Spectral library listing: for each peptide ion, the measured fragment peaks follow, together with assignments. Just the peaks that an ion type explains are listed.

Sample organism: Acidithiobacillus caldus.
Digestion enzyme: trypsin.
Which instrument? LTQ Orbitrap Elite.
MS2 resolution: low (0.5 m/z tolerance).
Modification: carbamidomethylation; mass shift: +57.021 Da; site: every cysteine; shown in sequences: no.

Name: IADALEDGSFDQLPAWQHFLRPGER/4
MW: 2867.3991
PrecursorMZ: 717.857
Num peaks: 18
286.11 5 y2-H2O
300.13 7 b3
344.15 8 y3-NH3
371.21 13 b4
484.37 8 b5
498.64 29 y12+++
613.41 8 b6
614.34 8 y5
700.43 27 a7
747.53 100 y12++
753.14 27 y19+++
796.15 38 y20+++
833.85 46 y21+++
895.87 57 y23+++
1042.64 7 y17++
1071.16 7 y18++
1134.66 5 b11
1262.66 6 b12
Estimated confidence: 0.99

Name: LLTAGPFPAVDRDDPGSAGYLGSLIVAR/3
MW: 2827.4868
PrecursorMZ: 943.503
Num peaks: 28
381.24 8 b4-H2O
438.31 11 b5-H2O
658.47 9 y6
680.97 31 y14++
715.59 69 y7
716.51 14 y7 13C
725.96 14 b14-H2O++
828.65 31 y8
829.55 18 y8 13C
868.22 26 y26+++
874.12 13 y17++
931.56 40 y18++
991.75 18 y9
992.59 11 y9 13C
1048.70 54 y10
1057.56 18 b21++
1065.13 55 y21++
1119.73 15 y11
1120.74 16 b23-H2O++
1187.21 100 y23++
1215.73 74 y24++
1251.26 31 y25++
1301.69 49 y26++
1360.85 44 y14
1361.82 25 y14 13C
1450.84 9 b14-H2O
1468.81 9 b14
1469.86 9 b14 13C
Estimated confidence: 0.99